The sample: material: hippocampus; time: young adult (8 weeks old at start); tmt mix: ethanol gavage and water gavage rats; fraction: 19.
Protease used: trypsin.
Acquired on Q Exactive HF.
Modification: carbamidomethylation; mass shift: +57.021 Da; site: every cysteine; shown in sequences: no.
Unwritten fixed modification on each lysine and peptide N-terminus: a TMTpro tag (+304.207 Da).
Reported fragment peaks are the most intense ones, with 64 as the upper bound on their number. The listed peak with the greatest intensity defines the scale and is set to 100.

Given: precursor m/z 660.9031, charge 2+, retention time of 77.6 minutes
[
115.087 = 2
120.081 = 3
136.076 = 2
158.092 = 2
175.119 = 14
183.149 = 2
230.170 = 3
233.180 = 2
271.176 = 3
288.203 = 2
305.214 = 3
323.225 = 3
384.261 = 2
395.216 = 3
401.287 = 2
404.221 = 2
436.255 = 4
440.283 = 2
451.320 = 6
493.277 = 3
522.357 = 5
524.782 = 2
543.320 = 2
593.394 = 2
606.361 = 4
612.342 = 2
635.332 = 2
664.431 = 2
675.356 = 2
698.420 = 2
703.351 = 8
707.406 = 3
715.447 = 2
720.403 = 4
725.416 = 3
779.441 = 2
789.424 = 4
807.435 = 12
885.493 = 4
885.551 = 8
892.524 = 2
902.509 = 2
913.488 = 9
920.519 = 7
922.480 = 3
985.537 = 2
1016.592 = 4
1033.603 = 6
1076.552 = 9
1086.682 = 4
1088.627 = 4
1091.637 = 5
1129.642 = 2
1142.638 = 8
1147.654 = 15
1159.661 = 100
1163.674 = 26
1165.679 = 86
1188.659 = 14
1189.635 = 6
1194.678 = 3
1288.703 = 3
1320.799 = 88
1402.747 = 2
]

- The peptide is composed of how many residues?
  Peptide length = 9 residues.

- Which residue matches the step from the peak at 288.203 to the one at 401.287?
  The gap comes to 113.084. The residue that fits is leucine or isoleucine (L/I), residue mass 113.084.

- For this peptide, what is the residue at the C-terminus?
  Arginine [R].

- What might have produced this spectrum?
  MGINSILLR
ID confidence: 0.99
Alternative assignments: nothing close

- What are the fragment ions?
  y1-NH3 = 158.092, y1 = 175.119, y2-NH3 = 271.176, y2 = 288.203, tag ion = 305.214, y3-NH3 = 384.261, y3 = 401.287, b1 = 436.255, b2 = 493.277, b3 = 606.361, y6-NH3 = 698.420, y6 = 715.447, b4 = 720.403, a5 = 779.441, b5-H2O = 789.424, b5 = 807.435, y8 = 885.551, a6 = 892.524, b6-H2O = 902.509, b6 = 920.519, b7 = 1033.603, p = 1320.799

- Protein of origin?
  Novel acetylcholine receptor chaperone (Tmem35a, Q6JAM9), residues 57 to 65.